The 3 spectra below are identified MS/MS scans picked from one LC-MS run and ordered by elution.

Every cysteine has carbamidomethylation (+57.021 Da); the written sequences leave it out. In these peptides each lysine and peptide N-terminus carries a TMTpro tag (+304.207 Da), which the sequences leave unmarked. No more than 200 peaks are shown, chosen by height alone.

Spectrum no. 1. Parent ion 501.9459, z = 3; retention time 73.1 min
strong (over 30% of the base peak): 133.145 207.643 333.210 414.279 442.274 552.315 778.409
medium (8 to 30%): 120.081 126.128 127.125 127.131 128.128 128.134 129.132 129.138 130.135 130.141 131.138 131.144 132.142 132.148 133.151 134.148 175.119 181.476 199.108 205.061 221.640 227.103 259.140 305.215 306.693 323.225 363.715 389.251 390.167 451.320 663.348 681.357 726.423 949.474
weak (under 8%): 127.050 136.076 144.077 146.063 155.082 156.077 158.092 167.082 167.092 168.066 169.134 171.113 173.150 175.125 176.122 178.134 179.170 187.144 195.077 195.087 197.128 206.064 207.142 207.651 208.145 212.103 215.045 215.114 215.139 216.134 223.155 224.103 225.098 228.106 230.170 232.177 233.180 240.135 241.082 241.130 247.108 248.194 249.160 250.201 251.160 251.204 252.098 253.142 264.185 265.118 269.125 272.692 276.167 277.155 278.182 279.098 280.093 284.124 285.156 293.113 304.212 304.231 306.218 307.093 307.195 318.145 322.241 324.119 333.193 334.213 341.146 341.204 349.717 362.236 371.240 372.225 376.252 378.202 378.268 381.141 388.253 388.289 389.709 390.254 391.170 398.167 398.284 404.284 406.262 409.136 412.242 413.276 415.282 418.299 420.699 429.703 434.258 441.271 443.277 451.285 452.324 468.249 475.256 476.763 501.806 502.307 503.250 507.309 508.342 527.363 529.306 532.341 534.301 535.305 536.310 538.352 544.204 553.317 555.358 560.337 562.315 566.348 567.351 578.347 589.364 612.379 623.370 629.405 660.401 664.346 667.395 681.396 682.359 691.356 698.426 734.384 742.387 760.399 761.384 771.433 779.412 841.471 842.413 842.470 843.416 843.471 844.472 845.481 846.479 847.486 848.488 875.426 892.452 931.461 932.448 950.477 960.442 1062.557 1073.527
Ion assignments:
ion	m/z
y1	175.119
y2	276.167
y3	389.251
y4	552.315
y5	681.357
y6	778.409
y6^2+	389.709
y7	892.452
y8	949.474
y9	1062.557
b1	442.274
b1^2+	221.640
b2	555.358
b2^2+	278.182
b3	612.379
b3^2+	306.693
b4	726.423
b4^2+	363.715
b5^2+	412.242
b6^2+	476.763
y1-17	158.092
y2-17	259.140
y3-18	371.240
y3-17	372.225
y4-18	534.301
y5-18	663.348
y6-18	760.399
y6-17	761.384
y7-17	875.426
y8-18	931.461
y8-17	932.448
b6-17^2+	468.249
a1	414.279
a2	527.363
a4	698.426
internal IG	171.113
internal LT-28	187.144
internal LT-18	197.128
internal PE-28	199.108
internal NP	212.103
internal LT	215.139
internal PE	227.103
internal YL-28	249.160
internal EY-28	265.118
internal GNP	269.125
internal YL	277.155
internal IGN	285.156
internal EY	293.113
internal NPE	341.146
internal YLT	378.202
internal PEY	390.167
internal GNPE	398.167
internal PEYL	503.250
imm(Y)	136.076
cleaved tag	305.215
reporter	126.128
reporter	127.125
reporter	127.131
reporter	128.128
reporter	128.134
reporter	129.132
reporter	129.138
reporter	130.135
reporter	130.141
reporter	131.138
reporter	131.144
reporter	132.142
reporter	132.148
reporter	133.145
reporter	133.151
reporter	134.148
y1 M+1	176.122
internal PE M+1	228.106
cleaved tag M+1	306.218
b3^2+ M+1	307.195
y3 M+1	390.254
internal PEY M+1	391.170
a1 M+1	415.282
b1 M+1	443.277
y4 M+1	553.317
y5-18 M+1	664.346
y5 M+1	682.359
y6 M+1	779.412
y8 M+1	950.477
Candidate peptides:
1) HIGNPEYLTR: 99%

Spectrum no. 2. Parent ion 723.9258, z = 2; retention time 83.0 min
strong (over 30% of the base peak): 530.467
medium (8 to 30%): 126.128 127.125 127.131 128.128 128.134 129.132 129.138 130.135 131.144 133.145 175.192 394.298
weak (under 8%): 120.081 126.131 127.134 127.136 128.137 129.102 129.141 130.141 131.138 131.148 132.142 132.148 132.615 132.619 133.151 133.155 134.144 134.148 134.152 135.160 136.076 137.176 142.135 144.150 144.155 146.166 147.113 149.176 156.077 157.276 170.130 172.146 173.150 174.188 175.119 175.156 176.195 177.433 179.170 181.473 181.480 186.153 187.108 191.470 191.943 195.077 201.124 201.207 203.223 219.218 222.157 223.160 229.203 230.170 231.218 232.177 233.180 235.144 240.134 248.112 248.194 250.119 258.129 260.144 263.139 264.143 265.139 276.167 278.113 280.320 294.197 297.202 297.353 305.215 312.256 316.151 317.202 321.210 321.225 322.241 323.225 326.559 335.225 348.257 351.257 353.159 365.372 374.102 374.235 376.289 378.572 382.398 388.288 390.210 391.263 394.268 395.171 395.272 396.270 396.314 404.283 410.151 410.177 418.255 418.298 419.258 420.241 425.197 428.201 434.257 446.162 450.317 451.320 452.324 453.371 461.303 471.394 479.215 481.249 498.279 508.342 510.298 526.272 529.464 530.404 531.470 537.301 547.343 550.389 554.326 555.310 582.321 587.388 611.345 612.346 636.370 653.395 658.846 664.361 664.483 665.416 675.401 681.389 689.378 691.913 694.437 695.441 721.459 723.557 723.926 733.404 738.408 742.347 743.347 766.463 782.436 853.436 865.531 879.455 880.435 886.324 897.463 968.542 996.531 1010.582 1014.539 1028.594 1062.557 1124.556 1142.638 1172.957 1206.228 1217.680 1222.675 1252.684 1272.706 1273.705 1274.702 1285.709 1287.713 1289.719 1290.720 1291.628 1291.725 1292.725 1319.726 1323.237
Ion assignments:
ion	m/z
y1	451.320
y2	550.389
y3	665.416
y4	766.463
y5	865.531
y6	1028.594
b1	419.258
b2	582.321
b3	681.389
b4	782.436
b5	897.463
b6	996.531
y6-18	1010.582
b3-17	664.361
b5-18	879.455
b5-17	880.435
a1	391.263
a2	554.326
a3	653.395
a6	968.542
prec^2+	723.926
internal VTD	316.151
internal YVTD	479.215
imm(Y)	136.076
cleaved tag	305.215
reporter	126.128
reporter	126.131
reporter	127.125
reporter	127.131
reporter	127.134
reporter	127.136
reporter	128.128
reporter	128.134
reporter	128.137
reporter	129.132
reporter	129.138
reporter	129.141
reporter	130.135
reporter	130.141
reporter	131.138
reporter	131.144
reporter	131.148
reporter	132.142
reporter	132.148
reporter	133.145
reporter	133.151
reporter	133.155
reporter	134.144
reporter	134.148
reporter	134.152
reporter	135.160
y1 M+1	452.324
Candidate peptides:
1) NYVTDVK: 99%

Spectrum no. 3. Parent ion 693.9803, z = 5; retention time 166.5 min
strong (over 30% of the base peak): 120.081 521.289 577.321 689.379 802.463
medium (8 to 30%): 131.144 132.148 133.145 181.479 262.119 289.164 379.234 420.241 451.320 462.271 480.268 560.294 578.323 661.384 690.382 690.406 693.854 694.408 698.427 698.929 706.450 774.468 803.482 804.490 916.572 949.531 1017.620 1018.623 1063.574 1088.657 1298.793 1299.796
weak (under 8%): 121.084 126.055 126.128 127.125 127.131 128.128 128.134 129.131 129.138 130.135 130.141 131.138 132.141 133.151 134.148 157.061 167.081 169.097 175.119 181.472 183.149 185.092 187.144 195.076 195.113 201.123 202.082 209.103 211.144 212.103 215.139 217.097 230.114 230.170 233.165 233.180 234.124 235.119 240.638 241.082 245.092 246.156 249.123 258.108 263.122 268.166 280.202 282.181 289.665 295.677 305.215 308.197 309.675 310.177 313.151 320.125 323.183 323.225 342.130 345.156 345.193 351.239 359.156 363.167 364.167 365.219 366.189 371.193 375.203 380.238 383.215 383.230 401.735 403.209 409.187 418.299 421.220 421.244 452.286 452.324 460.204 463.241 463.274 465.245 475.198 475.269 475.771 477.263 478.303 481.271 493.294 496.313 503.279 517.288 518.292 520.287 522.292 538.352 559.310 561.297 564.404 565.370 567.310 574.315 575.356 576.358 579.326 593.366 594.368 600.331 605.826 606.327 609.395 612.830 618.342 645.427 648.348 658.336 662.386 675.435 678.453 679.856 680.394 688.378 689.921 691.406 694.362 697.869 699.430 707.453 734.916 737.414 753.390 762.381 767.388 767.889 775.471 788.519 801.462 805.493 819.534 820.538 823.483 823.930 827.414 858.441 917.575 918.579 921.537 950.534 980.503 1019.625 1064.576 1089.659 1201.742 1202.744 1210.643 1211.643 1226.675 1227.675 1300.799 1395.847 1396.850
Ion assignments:
ion	m/z
y1	175.119
y2	246.156
y3	383.215
y4	480.268
y4^2+	240.638
y5	577.321
y5^2+	289.164
y6	690.406
y7	803.482
y8	916.572
y9	1017.620
y10	1088.657
y11	1201.742
y12	1298.793
y13	1395.847
y13^2+	698.427
b1	420.241
b2	521.289
b3	618.342
b4	689.379
b5	802.463
b6	949.531
b7	1063.574
b8	1210.643
y3-17	366.189
y4-17	463.241
y5-17	560.294
y13-17^2+	689.921
b2-18	503.279
b3-18	600.331
a2	493.294
a4	661.384
a5	774.468
a6	921.537
internal PA	169.097
internal PL-28	183.149
internal TI-28	187.144
internal PP	195.113
internal LS	201.123
internal SN	202.082
internal HA	209.103
internal PL	211.144
internal NP	212.103
internal TI	215.139
internal TQ	230.114
internal FN-28	234.124
internal PH	235.119
internal FT	249.123
internal QE	258.108
internal FN	262.119
internal PAL	282.181
internal PPL	308.197
internal NFT-18	345.156
internal TQE	359.156
internal NFT	363.167
internal QEL	371.193
internal LFN	375.203
internal PPLA	379.234
internal TPAL	383.230
internal PPHA	403.209
internal FNF	409.187
internal TTQE	460.204
internal PLATI	496.313
internal PPLATI	593.366
internal PLATIL	609.395
imm(F)	120.081
cleaved tag	305.215
reporter	126.128
reporter	127.125
reporter	127.131
reporter	128.128
reporter	128.134
reporter	129.131
reporter	129.138
reporter	130.135
reporter	130.141
reporter	131.138
reporter	131.144
reporter	132.141
reporter	132.148
reporter	133.145
reporter	133.151
reporter	134.148
imm(F) M+1	121.084
internal FN M+1	263.122
y5^2+ M+1	289.665
internal PPLA M+1	380.238
b1 M+1	421.244
y4 M+1	481.271
b2 M+1	522.292
y5-17 M+1	561.297
y5 M+1	578.323
y5 M+2	579.326
internal PPLATI M+1	594.368
a4 M+1	662.386
b4 M+1	690.382
y6 M+1	691.406
y13^2+ M+1	698.929
y13^2+ M+2	699.430
a5 M+1	775.471
y7 M+1	804.490
y7 M+2	805.493
y8 M+1	917.575
y8 M+2	918.579
b6 M+1	950.534
y9 M+1	1018.623
y9 M+2	1019.625
b7 M+1	1064.576
y10 M+1	1089.659
y11 M+1	1202.744
b8 M+1	1211.643
y12 M+1	1299.796
y12 M+2	1300.799
y13 M+1	1396.850
Candidate peptides:
1) DTPALFNFTTQELSSNPPLATILIPPHAR: 99%

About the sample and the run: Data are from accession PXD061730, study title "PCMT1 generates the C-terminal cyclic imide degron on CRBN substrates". Species listed for the study: Homo sapiens and Mus musculus. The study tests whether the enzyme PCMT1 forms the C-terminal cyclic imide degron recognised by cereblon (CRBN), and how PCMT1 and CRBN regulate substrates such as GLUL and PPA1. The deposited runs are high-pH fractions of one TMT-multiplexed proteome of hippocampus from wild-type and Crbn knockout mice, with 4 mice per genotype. Sample conditions: run type: fraction series; material: hippocampus; tmt channels: wild type and Crbn knockout mice (4 each); fraction: 7. Enzyme used for proteolysis: trypsin. The spectra come from Orbitrap Eclipse, and fragmentation was by HCD.